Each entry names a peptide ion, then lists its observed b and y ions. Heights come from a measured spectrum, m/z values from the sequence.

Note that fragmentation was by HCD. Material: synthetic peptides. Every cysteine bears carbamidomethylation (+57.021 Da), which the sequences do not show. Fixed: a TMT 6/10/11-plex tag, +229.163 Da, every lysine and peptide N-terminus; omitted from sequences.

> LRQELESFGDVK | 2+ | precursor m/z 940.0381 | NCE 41
475.344: 100 = y2
376.276: 85 = y1
1404.732: 69 = b10
343.254: 27 = b1
998.583: 26 = b6
499.355: 23 = b2
756.457: 21 = b4
702.870: 13 = b10^2
881.493: 13 = y6
647.393: 11 = y4
794.461: 11 = y5
1123.620: 11 = y8
627.414: 9 = b3
869.541: 9 = b5
590.371: 7 = y3
1289.705: 7 = b9

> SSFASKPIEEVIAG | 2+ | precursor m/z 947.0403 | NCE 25
874.006: 100 = b12^2
817.464: 71 = b11^2
909.524: 70 = b13^2
767.930: 25 = b10^2
703.408: 10 = b9^2
1066.630: 5 = b6
638.887: 4 = b8^2
622.340: 3 = b4
827.451: 3 = y8
317.202: 2 = b1
551.303: 2 = b3
404.234: 1 = b2

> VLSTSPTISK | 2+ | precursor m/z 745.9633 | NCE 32
329.239: 100 = b1
774.492: 100 = y5
442.323: 62 = b2
463.308: 62 = y2
717.434: 62 = b5
1162.688: 62 = y9
1049.604: 50 = y8
376.276: 38 = y1
529.355: 38 = b3
630.402: 38 = b4
861.524: 38 = y6
962.572: 25 = y7
576.392: 12 = y3
915.535: 12 = b7
1028.619: 12 = b8

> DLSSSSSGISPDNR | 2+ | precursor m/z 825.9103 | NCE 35
289.162: 100 = y2
345.197: 32 = b1
175.119: 13 = y1
950.463: 13 = b8
458.281: 10 = b2
545.313: 9 = b3
1063.547: 8 = b9
1362.659: 8 = b12
501.242: 7 = y4
1150.579: 7 = b10
1306.623: 7 = y13
588.274: 5 = y5
632.345: 5 = b4
719.377: 5 = b5
932.443: 5 = y9
1193.539: 5 = y12
806.409: 4 = b6
893.441: 4 = b7
701.358: 3 = y6
758.379: 3 = y7
845.411: 3 = y8
1019.475: 3 = y10
1106.507: 3 = y11
1476.702: 2 = b13
404.189: 1 = y3
466.725: 1 = y9^2

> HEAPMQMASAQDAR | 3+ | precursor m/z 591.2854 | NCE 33
567.309: 100 = b3
647.311: 44 = y6
246.156: 42 = y2
718.348: 42 = y7
332.684: 33 = b4^2
849.388: 32 = y8
462.234: 31 = b6^2
496.272: 30 = b2
795.402: 26 = b5
284.158: 23 = b3^2
560.279: 14 = y5
367.229: 13 = b1
977.447: 11 = y9
398.205: 10 = b5^2
923.461: 10 = b6
489.242: 8 = y4
175.119: 7 = y1
248.639: 7 = b2^2
361.183: 5 = y3
527.754: 5 = b7^2
664.362: 3 = b4
1108.487: 2 = y10

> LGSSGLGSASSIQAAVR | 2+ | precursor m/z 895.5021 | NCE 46
175.119: 100 = y1
631.361: 73 = b5
343.254: 47 = b1
744.436: 40 = y7
400.276: 36 = b2
801.467: 35 = b7
574.340: 26 = b4
487.308: 24 = b3
888.499: 24 = b8
1046.559: 20 = y11
274.187: 14 = y2
416.262: 14 = y4
544.320: 13 = y5
959.536: 13 = b9
345.224: 12 = y3
1133.600: 11 = b11
657.404: 9 = y6
831.468: 6 = y8
902.505: 5 = y9
1216.664: 4 = y13
1447.750: 4 = y16
989.537: 3 = y10
1303.696: 3 = y14
1159.643: 2 = y12
1246.684: 1 = b12

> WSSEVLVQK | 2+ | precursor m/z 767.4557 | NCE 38
376.276: 100 = y1
504.334: 91 = y2
719.356: 86 = b4
416.250: 74 = b1
818.425: 69 = b5
603.403: 60 = y3
931.509: 58 = b6
716.487: 42 = y4
503.282: 33 = b2
1030.577: 30 = b7
1118.662: 23 = y8
590.314: 19 = b3
815.555: 18 = y5
1158.636: 9 = b8
944.598: 7 = y6

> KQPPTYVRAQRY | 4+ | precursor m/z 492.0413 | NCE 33
358.247: 100 = b2^2
505.824: 90 = b5^2
587.355: 60 = b6^2
294.218: 40 = b1^2
625.836: 40 = y10^2
182.081: 30 = y1
537.278: 30 = y4
543.328: 30 = b10^3
476.962: 20 = b8^3
577.309: 20 = y9^2
689.865: 20 = y11^2

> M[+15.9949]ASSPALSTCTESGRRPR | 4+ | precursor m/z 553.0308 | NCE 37
653.818: 100 = y11^2
622.307: 83 = b4
710.360: 66 = y12^2
790.397: 54 = b6
745.878: 49 = y13^2
610.302: 29 = y10^2
794.405: 29 = y14^2
559.778: 25 = y9^2
535.275: 24 = b3
175.119: 22 = y1
448.243: 22 = b2
272.172: 17 = y2
377.206: 15 = b1
479.762: 14 = y8^2
364.717: 12 = y6^2
529.939: 10 = y14^3
436.214: 6 = y11^3
903.481: 4 = b7
407.204: 3 = y10^3
428.273: 3 = y3
473.909: 3 = y12^3
837.921: 3 = y15^2
373.521: 2 = y9^3
429.239: 2 = y7^2
497.588: 1 = y13^3

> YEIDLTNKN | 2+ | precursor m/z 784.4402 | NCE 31
750.387: 100 = b4
818.493: 69 = y5
522.276: 49 = b2
718.414: 47 = b8^2
933.520: 38 = y6
1175.647: 33 = y8
1046.604: 32 = y7
705.409: 26 = y4
635.360: 23 = b3
393.234: 22 = b1
604.362: 22 = y3
863.471: 22 = b5
964.519: 18 = b6
490.319: 11 = y2

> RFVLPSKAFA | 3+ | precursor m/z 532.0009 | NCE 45
849.503: 100 = y6
193.639: 89 = b1^2
316.708: 82 = b3^2
267.173: 80 = b2^2
386.271: 69 = b1
632.408: 68 = b3
643.921: 58 = b7^2
373.250: 57 = b4^2
665.418: 56 = y4
752.450: 51 = y5
745.492: 49 = b4
237.123: 45 = y2
421.776: 42 = b5^2
533.340: 42 = b2
465.292: 35 = b6^2
929.577: 22 = b6
679.440: 15 = b8^2
425.255: 12 = y6^2

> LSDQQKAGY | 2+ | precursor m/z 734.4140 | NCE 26
545.313: 100 = b3
923.515: 85 = y6
1125.574: 50 = y8
615.366: 48 = b7^2
579.848: 40 = b6^2
343.254: 35 = b1
643.877: 28 = b8^2
667.398: 14 = y4
801.430: 12 = b5
1038.542: 10 = y7
430.286: 9 = b2
673.372: 9 = b4
795.456: 8 = y5